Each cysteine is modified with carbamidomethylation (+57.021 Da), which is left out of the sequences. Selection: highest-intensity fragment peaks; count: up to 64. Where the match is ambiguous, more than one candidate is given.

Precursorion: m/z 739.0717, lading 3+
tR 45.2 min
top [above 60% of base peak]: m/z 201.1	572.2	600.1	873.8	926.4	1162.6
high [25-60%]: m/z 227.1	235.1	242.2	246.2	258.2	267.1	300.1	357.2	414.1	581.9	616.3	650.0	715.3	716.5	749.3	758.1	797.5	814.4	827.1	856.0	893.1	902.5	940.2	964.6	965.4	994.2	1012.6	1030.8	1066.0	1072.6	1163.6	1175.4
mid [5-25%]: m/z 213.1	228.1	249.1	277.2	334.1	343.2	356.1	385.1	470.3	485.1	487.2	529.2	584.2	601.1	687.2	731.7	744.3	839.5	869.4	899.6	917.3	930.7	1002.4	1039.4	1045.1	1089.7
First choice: AGLLGLSVQDVPSTKPGYGEVK
P(correct): 0.90
Mods: none
Monoisotopic mass: 2214.1896 Da
Precursor mass error: +1.7 ppm
Explained intensity: 18%
Bond coverage: 7 of 21
Protein's organism: Bacillus subtilis
Annotation: b3 at 242.2, y2 at 246.2, y3-H2O at 357.2, y11²⁺ at 581.9, y7 at 749.3, b9 at 839.5, y17²⁺ at 902.5, y21²⁺ at 1072.6, y11 at 1162.6, y11 13C at 1163.6

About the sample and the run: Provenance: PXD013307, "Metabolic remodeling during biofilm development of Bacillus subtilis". Source organism: Bacillus subtilis subsp. subtilis NCIB 3610 = ATCC 6051 = DSM 10. Recorded for this sample: strain: NCIB 3610; material: pellicle biofilm cells; time: 28 h. Protein digestion was performed with trypsin. The data were collected using HCD fragmentation. Fragment masses are of low resolution, good to about 0.5 m/z.